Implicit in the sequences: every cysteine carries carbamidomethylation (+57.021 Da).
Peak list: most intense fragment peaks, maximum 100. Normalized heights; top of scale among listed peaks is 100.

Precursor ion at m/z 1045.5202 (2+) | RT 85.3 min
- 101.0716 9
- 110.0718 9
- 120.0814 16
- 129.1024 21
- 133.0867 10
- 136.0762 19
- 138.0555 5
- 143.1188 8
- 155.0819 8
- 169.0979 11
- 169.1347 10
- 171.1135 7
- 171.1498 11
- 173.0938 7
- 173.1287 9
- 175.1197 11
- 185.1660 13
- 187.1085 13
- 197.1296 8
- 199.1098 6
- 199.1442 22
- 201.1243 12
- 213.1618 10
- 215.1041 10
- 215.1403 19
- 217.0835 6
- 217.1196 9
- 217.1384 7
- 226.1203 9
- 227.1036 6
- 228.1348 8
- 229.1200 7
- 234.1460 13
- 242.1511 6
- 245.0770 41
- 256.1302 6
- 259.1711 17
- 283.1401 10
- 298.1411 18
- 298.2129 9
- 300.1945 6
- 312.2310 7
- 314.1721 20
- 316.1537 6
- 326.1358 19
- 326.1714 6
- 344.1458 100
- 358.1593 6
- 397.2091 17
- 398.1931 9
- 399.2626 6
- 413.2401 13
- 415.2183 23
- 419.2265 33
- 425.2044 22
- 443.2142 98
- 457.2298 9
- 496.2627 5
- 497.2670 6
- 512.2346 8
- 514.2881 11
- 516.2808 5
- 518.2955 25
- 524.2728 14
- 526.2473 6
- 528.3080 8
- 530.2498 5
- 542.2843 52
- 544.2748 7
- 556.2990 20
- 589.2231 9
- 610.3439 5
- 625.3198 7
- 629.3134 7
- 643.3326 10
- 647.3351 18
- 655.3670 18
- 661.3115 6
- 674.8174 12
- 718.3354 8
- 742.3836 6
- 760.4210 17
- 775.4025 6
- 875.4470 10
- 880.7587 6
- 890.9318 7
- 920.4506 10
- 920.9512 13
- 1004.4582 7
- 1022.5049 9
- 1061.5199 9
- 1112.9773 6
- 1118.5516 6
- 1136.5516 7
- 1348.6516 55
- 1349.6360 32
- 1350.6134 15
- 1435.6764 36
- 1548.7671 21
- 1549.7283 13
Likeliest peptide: EDVVVLSPDNFDLEVGQSK (99%)
Molecular formula: C91H144N22O34 | Calculated monoisotopic mass: 2089.0215 Da | Intensity explained: 65% | Backbone bonds with an ion: 14 of 18 | Protein match: protein disulfide-isomerase (AXG93_763s1270, A0A176WRD3) | Position in protein: 27-45 | Taxon: Marchantia polymorpha | Termini: one end was not made by the enzyme | Residues whose order the peaks leave open: E1-D2, P8-D9, G16-Q17, S18-K19
Interpreted peaks: immonium Q = 101.07; immonium F = 120.08; y(1)-H2O = 129.10; internal VV-CO = 171.15; internal LS-CO = 173.13; internal VL-CO = 185.17; internal DV-CO = 187.11; internal VV = 199.14; internal LS = 201.12; internal VL = 213.16; internal DV = 215.10; a(2) = 217.08; y(2)-NH3 = 217.12; internal DL = 229.12; y(2) = 234.15; b(2) = 245.08; internal VVV = 298.21; internal VLS = 300.19; internal VVL = 312.23; internal DVV = 314.17; a(3) = 316.15; b(3)-H2O = 326.14; b(3) = 344.15; internal DLE = 358.16; internal VVLS = 399.26; internal DVVV = 413.24; a(4) = 415.22; y(4) = 419.23; b(4)-H2O = 425.20; b(4) = 443.21; internal DLEV = 457.23; a(5) = 514.29; y(5) = 518.30; b(5)-H2O = 524.27; b(5) = 542.28; internal PDNFD = 589.22; y(6) = 647.34; b(6) = 655.37; y(12)²⁺ = 674.82; y(13)²⁺ = 718.34; y(7) = 760.42; y(8) = 875.45; y(9) = 1022.50; y(10)-H2O = 1118.55; y(10) = 1136.55; y(12) = 1348.65; y(13) = 1435.68; y(14) = 1548.77

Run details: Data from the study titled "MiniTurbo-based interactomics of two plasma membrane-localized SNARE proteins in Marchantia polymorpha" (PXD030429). Sample organism: Marchantia polymorpha. The study sets up miniTurbo-based proximity biotin labelling in the liverwort Marchantia polymorpha, using the plasma membrane SNARE proteins MpSYP12A and MpSYP13B as baits. Streptavidin pulldowns are compared with a Myc co-immunoprecipitation approach to identify candidate interactors of each SNARE. Proteins were subjected to digestion with trypsin. Which instrument and fragmentation? Q Exactive and HCD.